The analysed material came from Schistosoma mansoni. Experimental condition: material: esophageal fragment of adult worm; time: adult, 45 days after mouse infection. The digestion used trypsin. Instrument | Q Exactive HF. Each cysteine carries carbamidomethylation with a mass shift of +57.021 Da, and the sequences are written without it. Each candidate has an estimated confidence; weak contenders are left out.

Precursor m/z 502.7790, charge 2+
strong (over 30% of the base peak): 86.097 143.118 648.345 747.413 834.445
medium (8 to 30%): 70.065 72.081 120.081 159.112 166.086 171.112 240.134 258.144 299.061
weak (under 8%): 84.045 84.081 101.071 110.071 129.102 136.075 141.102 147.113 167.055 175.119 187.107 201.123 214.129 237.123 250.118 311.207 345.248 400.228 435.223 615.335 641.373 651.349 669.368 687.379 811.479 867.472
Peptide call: GLSVGRPTAF (99%)
Molecular formula: C45H73N13O13; Monoisotopic mass: 1003.5451 Da; Precursor error: -1.6 ppm; Matched intensity: 83%; Backbone bonds with an ion: 6 of 9; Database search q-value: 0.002; Measured neutral mass: 1003.543 Da; Termini: one end was not made by the enzyme; Stretches of unproven order: G1-L2, G5-R6, P7-T8
Assigned peaks: immonium P = 70.065; immonium V = 72.081; immonium L/I = 86.097; immonium F = 120.081; a2 = 143.118; SV-CO internal = 159.112; y1 = 166.086; b2 = 171.112; SV internal = 187.107; LS internal = 201.123; GR internal = 214.129; y2 = 237.123; b3-H2O = 240.134; b3 = 258.144; SVGR internal = 400.228; y4 = 435.223; y6 = 648.345; y7 = 747.413; y8 = 834.445